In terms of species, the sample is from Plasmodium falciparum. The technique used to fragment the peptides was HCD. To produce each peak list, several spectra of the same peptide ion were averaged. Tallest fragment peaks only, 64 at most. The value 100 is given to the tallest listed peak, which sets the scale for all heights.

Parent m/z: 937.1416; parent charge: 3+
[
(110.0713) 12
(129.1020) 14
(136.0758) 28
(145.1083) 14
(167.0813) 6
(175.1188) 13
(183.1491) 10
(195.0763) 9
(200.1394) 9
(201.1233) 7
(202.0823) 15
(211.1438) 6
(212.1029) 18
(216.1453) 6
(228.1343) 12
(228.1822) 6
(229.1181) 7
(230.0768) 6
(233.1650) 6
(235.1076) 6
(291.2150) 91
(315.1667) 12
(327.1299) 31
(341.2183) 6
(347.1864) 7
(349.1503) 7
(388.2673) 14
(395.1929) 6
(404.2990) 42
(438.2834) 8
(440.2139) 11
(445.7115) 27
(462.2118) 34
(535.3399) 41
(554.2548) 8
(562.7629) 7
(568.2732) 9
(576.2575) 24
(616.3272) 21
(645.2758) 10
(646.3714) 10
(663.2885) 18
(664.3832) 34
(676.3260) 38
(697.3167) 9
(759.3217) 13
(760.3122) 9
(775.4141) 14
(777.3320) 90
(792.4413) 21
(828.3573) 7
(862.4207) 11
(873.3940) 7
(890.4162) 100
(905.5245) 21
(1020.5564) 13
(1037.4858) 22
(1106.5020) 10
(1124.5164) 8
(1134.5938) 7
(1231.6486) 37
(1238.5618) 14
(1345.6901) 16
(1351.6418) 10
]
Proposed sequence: (itraq4)-AMDNSNLFSNLINPNDLQEMIK(itraq4)
Match confidence: near certain, 99%
Mods: an iTRAQ 4-plex tag on the N-terminus and an iTRAQ 4-plex tag on K22
Elemental formula: C115[13C]6H197N31[15N]2O39S2
Matched intensity: 81%
Backbone bonds with an ion: 21 of 21
Order not shown by the fragments: none
Peaks accounted for: [(890.4162, "b7+"), (291.2150, "y1+"), (777.3320, "b6+"), (404.2990, "y2+"), (535.3399, "y3+"), (1231.6486, "y9+"), (462.2118, "b3+"), (664.3832, "y4+"), (327.1299, "internal-PND"), (576.2575, "b4+"), (1037.4858, "b8+"), (616.3272, "y9++"), (792.4413, "y5+"), (905.5245, "y6+"), (212.1029, "internal-NP"), (663.2885, "b5+"), (1345.6901, "y10+"), (202.0823, "internal-NS"), (145.1083, "cleaved tag"), (1238.5618, "b10+"), (775.4141, "y5-NH3+"), (759.3217, "b6-H2O+"), (1020.5564, "y7+"), (228.1343, "internal-NL"), (315.1667, "internal-SNL"), (862.4207, "a7+"), (440.2139, "internal-PNDL"), (1106.5020, "b9-H2O+"), (646.3714, "y4-H2O+"), (1351.6418, "b11+"), (645.2758, "b5-H2O+"), (568.2732, "internal-PNDLQ"), (760.3122, "b6-NH3+"), (697.3167, "internal-PNDLQE"), (200.1394, "internal-NL-CO"), (1124.5164, "b9+"), (873.3940, "b7-NH3+"), (347.1864, "b2+"), (1134.5938, "y8+"), (201.1233, "internal-DL-CO"), (349.1503, "internal-FSN"), (229.1181, "internal-DL"), (235.1076, "internal-FS"), (230.0768, "internal-DN"), (341.2183, "internal-NLI"), (216.1453, "b1+")]